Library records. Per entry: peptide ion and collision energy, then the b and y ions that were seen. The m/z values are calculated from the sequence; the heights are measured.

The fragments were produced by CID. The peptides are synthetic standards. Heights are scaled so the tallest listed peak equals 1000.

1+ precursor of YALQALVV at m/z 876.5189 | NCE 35
330.239: 13 [y3+]; 348.192: 24 [b3+]
401.276: 4 [y4+]; 476.250: 38 [b4+]
529.334: 20 [y5+]; 547.287: 66 [b5+]
642.419: 45 [y6+]; 660.372: 308 [b6+]
759.440: 1000 [b7+]

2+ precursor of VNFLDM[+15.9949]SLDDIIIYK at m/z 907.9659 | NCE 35
310.176: 302 [y2+]; 361.187: 209 [b3+]
423.260: 470 [y3+]; 474.271: 68 [b4+]
536.344: 353 [y4+]; 540.303: 1 [y9++]
589.298: 116 [b5+]; 649.428: 107 [y5+]
671.334: 41 [y11++]; 727.876: 47 [y12++]
736.333: 131 [b6+]; 764.455: 181 [y6+]
801.410: 1000 [y13++]; 823.365: 61 [b7+]
858.432: 156 [y14++]; 879.482: 405 [y7+]
936.450: 82 [b8+]; 992.566: 258 [y8+]
1051.476: 82 [b9+]; 1079.598: 507 [y9+]
1166.503: 77 [b10+]; 1226.634: 449 [y10+]
1279.588: 225 [b11+]; 1341.661: 795 [y11+]
1392.672: 341 [b12+]; 1454.745: 268 [y12+]
1505.756: 291 [b13+]; 1601.813: 69 [y13+]
1668.819: 85 [b14+]

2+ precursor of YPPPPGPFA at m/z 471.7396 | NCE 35
237.123: 95 [y2+]; 261.123: 101 [b2+]
334.176: 315 [y3+]; 358.176: 227 [b3+]
391.198: 185 [y4+]; 455.229: 1000 [b4+]
488.250: 670 [y5+]; 552.282: 171 [b5+]
585.303: 200 [y6+]; 609.303: 607 [b6+]
682.356: 209 [y7+]; 706.356: 150 [b7+]
779.409: 5 [y8+]; 853.424: 731 [b8+]

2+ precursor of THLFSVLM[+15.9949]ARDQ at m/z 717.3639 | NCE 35
239.114: 440 [b2+]; 262.103: 32 [y2+]
343.187: 11 [b6++]; 352.198: 578 [b3+]
375.184: 19 [y6++]; 418.204: 168 [y3+]
473.247: 21 [b8++]; 489.242: 329 [y4+]
499.266: 245 [b4+]; 508.765: 7 [b9++]
586.298: 119 [b5+]; 586.816: 311 [b10++]
598.311: 16 [y10++]; 636.277: 397 [y5+]
644.329: 418 [b11++]; 685.367: 1000 [b6+]
749.361: 556 [y6+]; 798.451: 228 [b7+]
848.429: 213 [y7+]; 935.461: 674 [y8+]
945.486: 194 [b8+]; 1016.523: 113 [b9+]
1082.530: 759 [y9+]; 1172.625: 71 [b10+]
1195.614: 676 [y10+]; 1287.651: 35 [b11+]

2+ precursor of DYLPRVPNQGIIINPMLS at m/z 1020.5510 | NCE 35
350.174: 3 [y3+]; 392.182: 3 [b3+]
447.227: 157 [y4+]; 489.234: 1 [b4+]
542.283: 3 [b9++]; 561.270: 117 [y5+]
627.336: 7 [b11++]; 645.336: 53 [b5+]
674.354: 28 [y6+]; 683.878: 23 [b12++]
740.420: 24 [b13++]; 744.404: 175 [b6+]
776.437: 8 [y14++]; 787.438: 71 [y7+]
797.441: 54 [b14++]; 824.964: 605 [y15++]
841.457: 12 [b7+]; 845.967: 31 [b15++]
881.506: 142 [y16++]; 900.522: 17 [y8+]
911.488: 336 [b16++]; 955.500: 61 [b8+]
957.544: 27 [y9+]; 963.037: 21 [y17++]
968.030: 1000 [b17++]; 1083.558: 40 [b9+]
1085.602: 31 [y10+]; 1140.580: 12 [b10+]
1199.645: 17 [y11+]; 1253.664: 161 [b11+]
1296.698: 147 [y12+]; 1366.748: 117 [b12+]
1395.766: 31 [y13+]; 1479.832: 297 [b13+]
1551.868: 3 [y14+]; 1593.875: 251 [b14+]
1648.920: 28 [y15+]; 1690.927: 1 [b15+]
1821.968: 1 [b16+]

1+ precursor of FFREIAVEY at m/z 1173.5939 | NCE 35
410.192: 3 [y3+]; 451.245: 106 [b3+]
481.229: 1 [y4+]; 580.288: 129 [b4+]
594.313: 4 [y5+]; 693.372: 75 [b5+]
723.356: 2 [y6+]; 764.409: 195 [b6+]
863.477: 281 [b7+]; 879.457: 103 [y7+]
992.520: 1000 [b8+]; 1026.526: 46 [y8+]

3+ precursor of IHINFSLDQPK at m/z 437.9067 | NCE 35
126.079: 1 [b2++]; 147.113: 9 [y1+]
239.642: 1 [b4++]; 244.129: 53 [y4++]
244.166: 53 [y2+]; 251.150: 37 [b2+]
300.671: 85 [y5++]; 313.176: 32 [b5++]
344.187: 62 [y6++]; 356.692: 400 [b6++]
364.234: 14 [b3+]; 372.224: 40 [y3+]
413.235: 462 [b7++]; 417.721: 37 [y7++]
470.748: 29 [b8++]; 474.743: 5 [y8++]
478.277: 40 [b4+]; 487.251: 1000 [y4+]
531.285: 13 [y9++]; 599.814: 13 [y10++]
600.335: 539 [y5+]; 625.346: 123 [b5+]
687.367: 39 [y6+]; 712.378: 78 [b6+]
825.462: 6 [b7+]; 834.436: 1 [y7+]
940.489: 1 [b8+]; 1068.547: 1 [b9+]

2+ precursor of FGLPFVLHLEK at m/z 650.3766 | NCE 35
205.097: 29 [b2+]; 276.155: 14 [y2+]
318.181: 47 [b3+]; 320.195: 1 [y5++]
389.239: 28 [y3+]; 415.234: 7 [b4+]
443.263: 13 [y7++]; 456.261: 4 [b8++]
491.790: 1000 [y8++]; 512.803: 4 [b9++]
526.298: 106 [y4+]; 548.332: 195 [y9++]
562.302: 23 [b5+]; 576.842: 33 [y10++]
577.324: 27 [b10++]; 639.382: 112 [y5+]
661.371: 25 [b6+]; 738.451: 97 [y6+]
774.455: 40 [b7+]; 885.519: 73 [y7+]
911.514: 33 [b8+]; 982.572: 630 [y8+]
1024.598: 28 [b9+]; 1095.656: 7 [y9+]
1152.678: 8 [y10+]; 1153.641: 43 [b10+]

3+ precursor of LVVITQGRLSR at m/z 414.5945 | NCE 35
131.579: 1 [y2++]; 175.119: 1 [y1+]
188.121: 1 [y3++]; 213.160: 126 [b2+]
262.151: 1 [y2+]; 266.172: 1 [y4++]
294.682: 4 [y5++]; 312.228: 24 [b3+]
358.712: 7 [y6++]; 375.235: 1 [y3+]
409.236: 32 [y7++]; 425.312: 5 [b4+]
434.274: 2 [b8++]; 465.778: 128 [y8++]
515.312: 1000 [y9++]; 526.360: 2 [b5+]
531.336: 1 [y4+]; 534.332: 1 [b10++]
564.846: 27 [y10++]; 588.358: 1 [y5+]
654.419: 1 [b6+]; 711.440: 1 [b7+]
716.416: 1 [y6+]

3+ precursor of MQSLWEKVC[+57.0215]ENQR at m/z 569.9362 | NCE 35
175.119: 4 [y1+]; 209.114: 1 [y3++]
260.106: 114 [b2+]; 303.178: 4 [y2+]
347.138: 28 [b3+]; 353.650: 12 [y5++]
403.185: 9 [y6++]; 417.220: 25 [y3+]
452.223: 4 [b7++]; 460.222: 12 [b4+]
467.232: 42 [y7++]; 501.758: 10 [b8++]
531.753: 83 [y8++]; 546.263: 39 [y4+]
581.773: 4 [b9++]; 624.793: 200 [y9++]
646.294: 16 [b10++]; 646.302: 16 [b5+]
681.335: 191 [y10++]; 703.316: 6 [b11++]
706.294: 54 [y5+]; 724.851: 1000 [y11++]
767.345: 5 [b12++]; 775.344: 13 [b6+]
788.880: 134 [y12++]; 805.362: 20 [y6+]
903.439: 9 [b7+]; 933.457: 4 [y7+]
1002.508: 6 [b8+]; 1062.500: 1 [y8+]
1162.538: 1 [b9+]; 1291.581: 1 [b10+]

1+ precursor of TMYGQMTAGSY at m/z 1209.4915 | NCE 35
396.159: 21 [b3+]; 397.172: 23 [y4+]
453.180: 21 [b4+]; 498.219: 73 [y5+]
581.239: 150 [b5+]; 629.260: 225 [y6+]
712.279: 410 [b6+]; 757.319: 83 [y7+]
813.327: 325 [b7+]; 814.340: 266 [y8+]
884.364: 947 [b8+]; 941.386: 409 [b9+]
977.403: 847 [y9+]; 1028.418: 1000 [b10+]
1108.444: 18 [y10+]

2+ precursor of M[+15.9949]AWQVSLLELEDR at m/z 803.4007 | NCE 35
290.146: 51 [y2+]; 405.159: 278 [b3+]
419.188: 181 [y3+]; 444.245: 73 [y7++]
532.273: 326 [y4+]; 533.218: 380 [b4+]
537.295: 66 [y9++]; 601.325: 82 [y10++]
632.286: 579 [b5+]; 661.315: 462 [y5+]
694.364: 347 [y11++]; 719.318: 185 [b6+]
774.399: 644 [y6+]; 832.402: 186 [b7+]
887.483: 174 [y7+]; 945.486: 258 [b8+]
974.515: 1000 [y8+]; 1073.584: 371 [y9+]
1074.529: 361 [b9+]; 1187.613: 160 [b10+]
1201.642: 290 [y10+]; 1316.656: 143 [b11+]
1387.722: 112 [y11+]; 1431.682: 61 [b12+]
1458.759: 35 [y12+]

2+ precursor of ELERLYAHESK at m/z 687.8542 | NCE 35
234.145: 89 [y2+]; 243.134: 42 [b2+]
286.145: 11 [y5++]; 363.187: 23 [y3+]
372.177: 17 [b3+]; 438.235: 5 [b7++]
500.246: 72 [y4+]; 502.270: 79 [y8++]
506.764: 154 [b8++]; 528.278: 42 [b4+]
566.791: 1000 [y9++]; 571.283: 273 [y5+]
571.285: 273 [b9++]; 614.801: 254 [b10++]
623.333: 206 [y10++]; 641.362: 219 [b5+]
734.347: 20 [y6+]; 804.425: 112 [b6+]
847.431: 45 [y7+]; 875.462: 141 [b7+]
1012.521: 198 [b8+]; 1132.575: 12 [y9+]
1141.564: 238 [b9+]; 1228.596: 26 [b10+]
1245.659: 10 [y10+]

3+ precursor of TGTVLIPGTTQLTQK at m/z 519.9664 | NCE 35
147.113: 3 [y1+]; 159.076: 65 [b2+]
245.155: 47 [y4++]; 260.124: 224 [b3+]
275.171: 54 [y2+]; 309.184: 30 [y5++]
359.193: 385 [b4+]; 376.219: 86 [y3+]
410.232: 83 [y7++]; 438.743: 43 [y8++]
472.277: 428 [b5+]; 487.269: 544 [y9++]
489.303: 159 [y4+]; 543.811: 76 [y10++]
585.361: 1000 [b6+]; 600.353: 78 [y11++]
617.362: 143 [y5+]; 649.888: 118 [y12++]
682.413: 104 [b7+]; 700.411: 90 [y13++]
718.409: 42 [y6+]; 728.922: 35 [y14++]
739.435: 45 [b8+]; 819.457: 27 [y7+]
840.483: 16 [b9+]; 941.530: 17 [b10+]
973.531: 10 [y9+]; 1069.589: 10 [b11+]
1086.615: 4 [y10+]; 1182.673: 3 [b12+]